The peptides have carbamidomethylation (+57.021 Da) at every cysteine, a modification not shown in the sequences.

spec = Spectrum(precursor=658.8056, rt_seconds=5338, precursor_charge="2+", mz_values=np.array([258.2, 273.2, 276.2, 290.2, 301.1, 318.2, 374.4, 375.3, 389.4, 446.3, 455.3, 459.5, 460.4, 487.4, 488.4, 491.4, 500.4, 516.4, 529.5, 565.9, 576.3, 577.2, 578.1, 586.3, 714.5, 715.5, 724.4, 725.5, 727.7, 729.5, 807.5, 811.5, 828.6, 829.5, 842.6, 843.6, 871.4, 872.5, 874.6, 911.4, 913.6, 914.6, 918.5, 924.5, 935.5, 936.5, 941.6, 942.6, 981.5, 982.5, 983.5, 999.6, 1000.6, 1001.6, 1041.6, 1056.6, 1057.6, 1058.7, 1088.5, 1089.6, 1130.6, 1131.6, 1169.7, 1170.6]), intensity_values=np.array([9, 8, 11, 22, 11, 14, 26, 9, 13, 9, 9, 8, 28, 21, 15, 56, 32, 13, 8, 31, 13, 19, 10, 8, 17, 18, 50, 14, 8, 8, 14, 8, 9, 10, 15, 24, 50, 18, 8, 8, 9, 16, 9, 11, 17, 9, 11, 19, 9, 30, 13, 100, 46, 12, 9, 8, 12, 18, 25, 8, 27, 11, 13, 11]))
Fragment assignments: y2 at 276.2, a2 at 290.2, b2 at 318.2, y3 at 389.4, b3 at 446.3, y4 at 460.4, y8-H2O++ at 491.4, y8++ at 500.4, y9++ at 565.9, b4-NH3 at 576.3, y6 at 724.4, y6 iso1 at 725.5, y7 at 871.4, y7 iso1 at 872.5, b7-NH3 at 911.4, y8-H2O at 981.5, y8-NH3 at 982.5, y8-NH3 iso1 at 983.5, y8 at 999.6, y8 iso1 at 1000.6, b8 at 1041.6, y9 at 1130.6, y9 iso1 at 1131.6
Best match: WMQM[+15.9949]YTALEK (very strong, 98%)
Modifications: oxidation on M4
Error: +1.9 ppm
Matched intensity: 54%
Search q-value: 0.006
From protein: Citrate synthase (B9G79_06715, A0A1Z3N722)
Position in protein: 302-311
Neutral mass: 1315.597 Da
Order not fixed by the main ion series: Y5-T6, E9-K10

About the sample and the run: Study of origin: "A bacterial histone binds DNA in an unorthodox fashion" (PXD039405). Recorded for this sample: organism: Bdellovibrio bacteriovorus; material: cells; extract: sucrose gradient top fraction (soluble cytosolic proteins); method: LTQ Orbitrap Velos, CID, 120 min stepped gradient. The peptides come from proteins digested with trypsin. Fragmentation technique: CID. Fragment m/z values are accurate only to about 0.5.